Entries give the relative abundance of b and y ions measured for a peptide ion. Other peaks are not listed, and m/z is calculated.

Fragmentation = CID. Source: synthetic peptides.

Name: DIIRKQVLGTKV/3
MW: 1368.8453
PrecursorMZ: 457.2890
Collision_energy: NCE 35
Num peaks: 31
229.118 108 b2
246.181 26 y2
249.655 2 b4^2+
259.171 12 y5^2+
308.705 3 y6^2+
313.703 9 b5^2+
342.202 17 b3
347.229 16 y3
372.734 14 y7^2+
377.732 75 b6^2+
404.250 203 y4
427.266 138 b7^2+
436.782 56 y8^2+
483.808 70 b8^2+
498.303 69 b4
512.319 75 b9^2+
514.832 114 y9^2+
517.334 194 y5
562.843 113 b10^2+
571.374 999 y10^2+
616.403 99 y6
626.890 568 b11^2+
627.916 417 y11^2+
744.461 18 y7
754.457 20 b6
853.525 12 b7
872.556 2 y8
966.609 11 b8
1023.631 5 b9
1124.679 3 b10
1141.742 1 y10

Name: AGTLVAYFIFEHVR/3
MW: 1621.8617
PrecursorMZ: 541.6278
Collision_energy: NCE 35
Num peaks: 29
175.119 9 y1
206.127 8 y3^2+
230.114 20 b3
270.648 4 y4^2+
274.187 18 y2
343.198 27 b4
344.182 96 y5^2+
400.724 44 y6^2+
411.246 41 y3
442.266 50 b5
474.259 43 y7^2+
513.303 29 b6
540.289 10 y4
555.790 117 y8^2+
591.309 517 y9^2+
640.843 999 y10^2+
675.348 2 b12^2+
676.366 4 b7
687.357 115 y5
697.385 549 y11^2+
747.909 175 y12^2+
776.420 54 y13^2+
800.441 20 y6
823.435 1 b8
936.519 4 b9
947.510 6 y7
1110.573 2 y8
1181.610 1 y9
1212.630 1 b11

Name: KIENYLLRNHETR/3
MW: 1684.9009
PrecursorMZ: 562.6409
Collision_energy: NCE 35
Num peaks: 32
175.119 26 y1
186.118 2 b3^2+
203.108 1 y3^2+
242.186 10 b2
243.140 5 b4^2+
271.638 6 y4^2+
276.167 199 y2
371.229 16 b3
381.213 7 b6^2+
405.209 12 y3
406.710 18 y6^2+
463.252 25 y7^2+
485.272 12 b4
515.806 19 b8^2+
572.827 9 b9^2+
601.325 52 y9^2+
641.357 36 b10^2+
648.335 13 b5
656.311 24 y5
658.347 209 y10^2+
705.878 401 b11^2+
722.868 926 y11^2+
756.402 38 b12^2+
761.419 14 b6
779.410 999 y12^2+
812.412 3 y6
874.503 4 b7
925.496 3 y7
1030.604 1 b8
1038.580 1 y8
1144.647 1 b9
1201.644 1 y9

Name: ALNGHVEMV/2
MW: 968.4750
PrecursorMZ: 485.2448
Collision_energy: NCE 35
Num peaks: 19
185.128 223 b2
247.130 100 b5^2+
249.127 176 y2
296.664 18 b6^2+
299.171 35 b3
336.163 13 y6^2+
356.193 29 b4
361.185 63 b7^2+
378.169 225 y3
393.184 86 y7^2+
426.705 999 b8^2+
493.252 15 b5
592.320 70 b6
614.297 11 y5
671.318 47 y6
721.363 373 b7
785.361 443 y7
852.403 878 b8
898.445 2 y8